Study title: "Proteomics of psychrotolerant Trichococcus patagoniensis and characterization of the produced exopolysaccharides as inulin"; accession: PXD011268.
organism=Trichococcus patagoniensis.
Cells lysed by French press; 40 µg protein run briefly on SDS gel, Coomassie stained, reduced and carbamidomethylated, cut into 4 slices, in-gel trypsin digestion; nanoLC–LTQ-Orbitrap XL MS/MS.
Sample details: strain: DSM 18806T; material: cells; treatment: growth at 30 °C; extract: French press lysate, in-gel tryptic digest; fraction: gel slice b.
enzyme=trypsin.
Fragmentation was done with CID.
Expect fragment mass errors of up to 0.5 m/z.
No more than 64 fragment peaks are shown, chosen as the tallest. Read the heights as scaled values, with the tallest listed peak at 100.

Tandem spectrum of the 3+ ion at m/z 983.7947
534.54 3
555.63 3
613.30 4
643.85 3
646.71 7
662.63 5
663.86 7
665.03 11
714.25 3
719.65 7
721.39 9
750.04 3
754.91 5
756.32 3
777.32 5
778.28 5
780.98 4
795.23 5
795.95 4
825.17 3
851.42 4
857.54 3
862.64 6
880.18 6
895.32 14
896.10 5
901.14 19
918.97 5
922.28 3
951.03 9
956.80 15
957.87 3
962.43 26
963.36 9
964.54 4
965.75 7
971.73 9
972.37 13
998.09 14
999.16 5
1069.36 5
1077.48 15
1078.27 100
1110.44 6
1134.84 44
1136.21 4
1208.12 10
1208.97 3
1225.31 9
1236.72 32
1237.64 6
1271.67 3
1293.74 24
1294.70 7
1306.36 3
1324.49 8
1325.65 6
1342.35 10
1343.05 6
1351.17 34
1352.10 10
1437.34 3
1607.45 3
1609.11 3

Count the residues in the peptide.
Residue count: 26.

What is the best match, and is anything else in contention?
  TFDNGM(+15.99)IC(+57.02)ASEQAAIVDSEIYDEVKK - 0.99

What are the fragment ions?
1078.27 y19++, 1134.84 y20++, 1351.17 y24++, 1236.72 y22++, 962.43 y17++, 1293.74 y23++, 901.14 y24+++, 998.09 y18++, 895.32 y24-H2O+++, 1208.12 y21++, 1225.31 b11-NH3 or y10, 721.39 b13++, 1324.49 y11, 1110.44 y9, 1325.65 y11 iso1, 778.28 b7-NH3, 918.97 y16++, 754.91 y13++, 777.32 b7-H2O, 795.23 b7

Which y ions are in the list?
y9, y11, y13, y16, y17, y18, y19, y20, y21, y22, y23 and y24.